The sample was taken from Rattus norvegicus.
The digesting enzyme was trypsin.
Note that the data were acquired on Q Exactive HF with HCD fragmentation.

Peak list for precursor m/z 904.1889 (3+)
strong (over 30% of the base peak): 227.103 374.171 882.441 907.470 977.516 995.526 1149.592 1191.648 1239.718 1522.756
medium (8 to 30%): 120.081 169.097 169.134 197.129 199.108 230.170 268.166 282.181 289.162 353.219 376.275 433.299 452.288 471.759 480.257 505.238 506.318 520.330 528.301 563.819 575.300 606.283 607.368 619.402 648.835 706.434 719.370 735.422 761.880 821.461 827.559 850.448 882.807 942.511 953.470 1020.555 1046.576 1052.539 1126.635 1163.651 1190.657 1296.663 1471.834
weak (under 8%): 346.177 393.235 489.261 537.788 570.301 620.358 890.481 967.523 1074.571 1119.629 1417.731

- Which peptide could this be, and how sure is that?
  1. [+229.1629]-ALGVEQDLALPAIAVIGDQSSGK[+229.1629] 0.99

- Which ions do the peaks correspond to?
  376.275 is y1, 433.299 is y2, 520.330 is y3, 607.368 is y4, 735.422 is y5, 850.448 is y6, 907.470 is y7, 1020.555 is y8, 1119.629 is y9, 1190.657 is y10, 1471.834 is y13, 942.511 is b7, 1126.635 is b9, 1239.718 is b10, 230.170 is tag ion
Probable co-eluting peptide: [+229.1629]-YILSDSSPVPEFPVAYLTSENR/3 at m/z 905.14, with 289.162 is y2, 505.238 is y4, 506.318 is b2, 606.283 is y5, 619.402 is b3, 706.434 is b4, 719.370 is y6, 821.461 is b5, 953.470 is y8, 995.526 is b7, 1052.539 is y9, 1149.592 is y10, 1191.648 is b9, 1296.663 is y11, 1522.756 is y13